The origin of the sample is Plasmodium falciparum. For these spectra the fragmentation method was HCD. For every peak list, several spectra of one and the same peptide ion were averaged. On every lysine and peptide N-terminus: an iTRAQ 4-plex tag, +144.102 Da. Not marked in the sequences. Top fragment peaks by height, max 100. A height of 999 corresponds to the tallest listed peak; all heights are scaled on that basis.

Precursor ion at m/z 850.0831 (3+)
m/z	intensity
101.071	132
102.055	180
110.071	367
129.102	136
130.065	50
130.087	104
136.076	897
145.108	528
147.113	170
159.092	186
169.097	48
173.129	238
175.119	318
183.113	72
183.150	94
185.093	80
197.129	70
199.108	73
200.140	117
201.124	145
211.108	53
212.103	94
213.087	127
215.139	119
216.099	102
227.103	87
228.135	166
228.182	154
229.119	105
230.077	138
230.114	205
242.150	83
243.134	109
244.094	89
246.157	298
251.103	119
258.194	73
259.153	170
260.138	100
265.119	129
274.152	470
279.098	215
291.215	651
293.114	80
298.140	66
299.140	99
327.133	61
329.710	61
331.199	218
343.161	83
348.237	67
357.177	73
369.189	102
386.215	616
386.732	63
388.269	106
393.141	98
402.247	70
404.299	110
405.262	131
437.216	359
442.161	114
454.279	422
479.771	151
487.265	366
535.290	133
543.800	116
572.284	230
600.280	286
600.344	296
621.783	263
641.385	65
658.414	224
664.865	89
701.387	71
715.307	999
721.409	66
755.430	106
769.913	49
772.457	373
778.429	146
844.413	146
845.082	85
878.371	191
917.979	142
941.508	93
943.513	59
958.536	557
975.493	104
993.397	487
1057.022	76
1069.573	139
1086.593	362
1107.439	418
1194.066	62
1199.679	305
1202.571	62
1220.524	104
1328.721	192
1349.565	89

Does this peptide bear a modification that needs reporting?
Modifications to report: none.

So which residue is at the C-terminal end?
The residue is arginine (R).

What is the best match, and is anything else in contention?
EYYDYDNLELQWNKPNR (99%)

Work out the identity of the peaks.
| m/z | ion |
|---|---|
| 101.071 | immonium Q |
| 102.055 | immonium E |
| 136.076 | immonium Y |
| 145.108 | whole tag |
| 159.092 | immonium W |
| 175.119 | y(1) |
| 200.140 | NL-CO internal |
| 212.103 | PN internal |
| 215.139 | LE-CO internal |
| 228.135 | NL internal |
| 230.077 | DN internal |
| 242.150 | LQ internal |
| 243.134 | LE internal |
| 246.157 | a(1) |
| 251.103 | YD-CO internal |
| 274.152 | b(1) |
| 279.098 | YD internal |
| 299.140 | YY-CO internal |
| 327.133 | YY internal |
| 329.710 | y(4)^2 |
| 343.161 | DNL internal |
| 357.177 | NLE internal |
| 369.189 | y(3)-NH3 |
| 386.215 | y(3) |
| 386.732 | y(5)^2 |
| 393.141 | YDN internal |
| 437.216 | b(2) |
| 442.161 | YYD internal |
| 479.771 | y(6)^2 |
| 535.290 | y(7)-NH3^2 |
| 543.800 | y(7)^2 |
| 572.284 | a(3) |
| 600.280 | b(3) |
| 600.344 | y(8)^2 |
| 641.385 | y(4)-NH3 |
| 658.414 | y(4) |
| 664.865 | y(9)^2 |
| 701.387 | QWNK internal |
| 715.307 | b(4) |
| 721.409 | y(10)^2 |
| 755.430 | y(5)-NH3 |
| 769.913 | y(11)-NH3^2 |
| 772.457 | y(5) |
| 778.429 | y(11)^2 |
| 844.413 | precursor-NH3^3 |
| 878.371 | b(5) |
| 941.508 | y(6)-NH3 |
| 958.536 | y(6) |
| 993.397 | b(6) |
| 1069.573 | y(7)-NH3 |
| 1086.593 | y(7) |
| 1107.439 | b(7) |
| 1199.679 | y(8) |
| 1220.524 | b(8) |
| 1328.721 | y(9) |
| 1349.565 | b(9) |

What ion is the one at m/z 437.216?
The peak at m/z 437.216 belongs to b(2), i.e. the first 2 residues (EY), charge 1+.